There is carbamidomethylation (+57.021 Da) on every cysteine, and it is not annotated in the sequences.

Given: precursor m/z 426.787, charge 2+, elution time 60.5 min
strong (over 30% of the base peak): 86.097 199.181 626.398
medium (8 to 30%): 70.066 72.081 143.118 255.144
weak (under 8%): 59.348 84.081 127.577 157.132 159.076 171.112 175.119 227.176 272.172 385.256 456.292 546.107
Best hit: LIGLAIPR
Posterior probability: 0.95
Theoretical neutral mass: 851.5593 Da | Matched intensity: 89% | Bonds covered: 5 of 7
Assigned peaks: 86.097 [L/I immonium] | 199.181 [a2] | 626.398 [y6] | 143.118 [internal IG-CO] | 70.066 [P immonium] | 255.144 [y2-NH3] | 175.119 [y1] | 227.176 [b2] | 456.292 [y4] | 272.172 [y2] | 171.112 [internal IG] | 385.256 [y3]

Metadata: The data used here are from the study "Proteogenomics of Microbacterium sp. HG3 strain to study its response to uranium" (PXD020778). Species: Microbacterium sp. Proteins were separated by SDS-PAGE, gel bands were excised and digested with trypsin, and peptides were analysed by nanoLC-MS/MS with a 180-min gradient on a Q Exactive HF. Sample conditions: strain: HG3. Enzymatic digestion was performed using trypsin. Run on Q Exactive HF.